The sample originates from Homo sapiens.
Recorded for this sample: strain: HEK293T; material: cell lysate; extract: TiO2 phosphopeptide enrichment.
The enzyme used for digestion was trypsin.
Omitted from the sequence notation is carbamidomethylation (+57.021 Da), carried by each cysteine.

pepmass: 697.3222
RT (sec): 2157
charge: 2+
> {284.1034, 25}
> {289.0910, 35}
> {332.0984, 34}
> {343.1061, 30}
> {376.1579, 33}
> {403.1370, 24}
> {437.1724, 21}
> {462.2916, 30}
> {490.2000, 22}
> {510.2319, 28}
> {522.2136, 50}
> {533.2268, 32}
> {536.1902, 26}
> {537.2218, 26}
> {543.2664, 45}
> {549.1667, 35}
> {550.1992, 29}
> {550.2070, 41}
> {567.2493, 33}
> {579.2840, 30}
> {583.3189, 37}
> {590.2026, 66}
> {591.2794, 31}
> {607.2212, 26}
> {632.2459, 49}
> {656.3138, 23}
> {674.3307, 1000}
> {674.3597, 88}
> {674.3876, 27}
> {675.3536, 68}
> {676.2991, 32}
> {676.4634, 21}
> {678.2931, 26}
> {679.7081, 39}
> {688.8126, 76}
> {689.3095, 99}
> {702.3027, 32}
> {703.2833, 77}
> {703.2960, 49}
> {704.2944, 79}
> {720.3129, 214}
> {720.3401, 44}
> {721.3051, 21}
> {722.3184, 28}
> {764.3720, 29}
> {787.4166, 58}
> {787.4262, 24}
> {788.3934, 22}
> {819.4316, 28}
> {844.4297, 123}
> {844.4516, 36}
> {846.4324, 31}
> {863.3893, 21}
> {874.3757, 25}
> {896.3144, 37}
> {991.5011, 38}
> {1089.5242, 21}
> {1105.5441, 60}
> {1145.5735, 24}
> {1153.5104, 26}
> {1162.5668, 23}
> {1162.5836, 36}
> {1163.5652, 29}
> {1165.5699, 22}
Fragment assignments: 674.3307 is y5 | 787.4166 is y6 +I | 844.4297 is y7 +G | 991.5011 is y8 +F | 1105.5441 is y9 +N | 1162.5668 is y10 +G | 289.0910 is b3 +ACG | 403.1370 is b4 +N | 550.2070 is b5 +F | 607.2212 is b6 +G | 720.3129 is b7 +I | 656.3138 is y5-H2O | 590.2026 is b6-NH3 | 702.3027 is b7-H2O | 703.2833 is b7-NH3 | 522.2136 is a5 | 688.8126 is prec-NH3 2+ | 376.1579 is int GNFG | 689.3095 is prec-NH3 2+ 13C | 1163.5652 is y10 13C
Match: ACGNFGIPCELR
Conf.: 99%
PTMs: only the fixed ones
Calculated mass: 1392.6278 Da
Mass error: +1.4 ppm
Intensity explained: 59%
Bonds covered: 6 of 11
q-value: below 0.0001
Protein match: Bifunctional phosphoribosylaminoimidazole carboxylase/phosphoribosylaminoimidazole succinocarboxamide synthetase (PAICS, P22234)
Location: 287-298
Species: Homo sapiens
Neutral mass: 1392.630 Da